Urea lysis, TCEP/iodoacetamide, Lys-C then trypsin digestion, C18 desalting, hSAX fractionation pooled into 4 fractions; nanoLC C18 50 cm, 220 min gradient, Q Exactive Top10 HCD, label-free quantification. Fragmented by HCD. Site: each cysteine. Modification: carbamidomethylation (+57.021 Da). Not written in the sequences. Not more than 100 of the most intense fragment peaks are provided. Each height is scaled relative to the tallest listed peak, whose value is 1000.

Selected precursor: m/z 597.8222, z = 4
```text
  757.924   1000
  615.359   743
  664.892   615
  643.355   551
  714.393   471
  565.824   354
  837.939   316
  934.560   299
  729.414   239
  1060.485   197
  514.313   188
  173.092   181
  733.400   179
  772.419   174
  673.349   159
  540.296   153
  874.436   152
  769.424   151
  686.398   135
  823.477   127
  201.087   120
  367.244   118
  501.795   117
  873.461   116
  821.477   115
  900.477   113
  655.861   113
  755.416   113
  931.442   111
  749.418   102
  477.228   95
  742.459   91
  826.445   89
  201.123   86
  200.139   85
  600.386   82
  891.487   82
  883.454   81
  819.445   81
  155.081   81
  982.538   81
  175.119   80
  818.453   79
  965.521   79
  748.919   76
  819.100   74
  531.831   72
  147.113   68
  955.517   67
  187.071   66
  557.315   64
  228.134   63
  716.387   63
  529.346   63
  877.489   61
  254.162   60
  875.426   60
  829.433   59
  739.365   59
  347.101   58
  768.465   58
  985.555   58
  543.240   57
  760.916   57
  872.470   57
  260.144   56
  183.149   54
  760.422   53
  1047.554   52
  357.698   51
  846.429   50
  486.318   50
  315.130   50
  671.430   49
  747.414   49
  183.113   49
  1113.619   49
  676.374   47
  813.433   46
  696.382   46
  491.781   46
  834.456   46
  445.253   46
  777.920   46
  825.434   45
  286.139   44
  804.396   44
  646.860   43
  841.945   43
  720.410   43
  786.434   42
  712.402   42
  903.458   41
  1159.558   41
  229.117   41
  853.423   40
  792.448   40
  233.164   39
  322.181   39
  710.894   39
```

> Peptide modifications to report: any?
No modifications to list.

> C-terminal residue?
Arginine, R.

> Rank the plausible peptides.
RPLFEACGEVVQIRPIFSNR (confident, 99%)

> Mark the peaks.
173.09 -> int EA-CO, 175.12 -> y1, 187.07 -> int GE, 200.14 -> int VQ-CO, 201.09 -> int EA, 228.13 -> int VQ, 254.16 -> b2, 286.14 -> int GEV, 322.18 -> b5++, 347.10 -> int CGE, 357.70 -> b6++, 367.24 -> b3, 445.25 -> y7++, 486.32 -> a4, 501.80 -> y8++, 514.31 -> b4, 557.32 -> y9-NH3++, 565.82 -> y9++, 615.36 -> y10++, 643.36 -> b5, 664.89 -> y11++, 686.40 -> a6, 696.38 -> b6-H2O, 714.39 -> b6, 720.41 -> y12-H2O++, 729.41 -> y12++, 733.40 -> y6, 748.92 -> y13-H2O++, 749.42 -> y13-NH3++, 757.92 -> y13++, 829.43 -> y14-NH3++, 837.94 -> y14++, 872.47 -> y7-NH3, 873.46 -> y15++, 931.44 -> b8, 985.56 -> y8-NH3, 1060.49 -> b9, 1113.62 -> y9-NH3, 1159.56 -> b10
Likely co-fragmented peptide: EVFSMAGVVVR [z=2] - 229.12 -> b2, 529.35 -> y5, 600.39 -> y6, 818.45 -> y8, 965.52 -> y9